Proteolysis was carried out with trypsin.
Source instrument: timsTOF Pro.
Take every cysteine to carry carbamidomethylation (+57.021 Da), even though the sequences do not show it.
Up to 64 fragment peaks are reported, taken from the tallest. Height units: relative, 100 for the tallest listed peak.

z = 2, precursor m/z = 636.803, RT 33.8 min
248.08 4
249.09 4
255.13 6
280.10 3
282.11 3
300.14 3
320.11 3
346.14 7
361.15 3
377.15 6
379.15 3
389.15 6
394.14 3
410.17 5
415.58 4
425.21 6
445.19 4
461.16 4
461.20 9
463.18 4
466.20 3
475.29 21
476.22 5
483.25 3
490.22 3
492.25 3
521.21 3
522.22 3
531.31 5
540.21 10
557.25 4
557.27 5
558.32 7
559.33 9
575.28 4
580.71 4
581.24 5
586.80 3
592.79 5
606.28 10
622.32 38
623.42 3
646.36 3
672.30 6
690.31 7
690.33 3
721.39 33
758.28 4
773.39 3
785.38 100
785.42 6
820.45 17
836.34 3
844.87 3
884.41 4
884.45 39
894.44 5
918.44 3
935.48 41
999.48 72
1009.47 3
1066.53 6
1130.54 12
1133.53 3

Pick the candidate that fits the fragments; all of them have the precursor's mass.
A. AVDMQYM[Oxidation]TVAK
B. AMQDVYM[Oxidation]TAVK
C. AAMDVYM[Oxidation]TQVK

C, which is AAMDVYM[Oxidation]TQVK. Matched b and y fragment ions: 0 for A, 0 for B and 7 for C.

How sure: 0.99
Annotated peaks:
ion	m/z
int(M[Oxidation]T)	249.09
int(MDV)	346.14
a4	361.15
int(M[Oxidation]TQ)	377.15
b4	389.15
int(VYM[Oxidation])	410.17
y4	475.29
int(M[Oxidation]TQV)	476.22
y9-NH3++	557.25
y5	622.32
y6-CH4SO	721.39
y6	785.38
y7-CH4SO	820.45
y7	884.45
y8-CH4SO	935.48
y8	999.48
y9-CH4SO	1066.53
y9	1130.54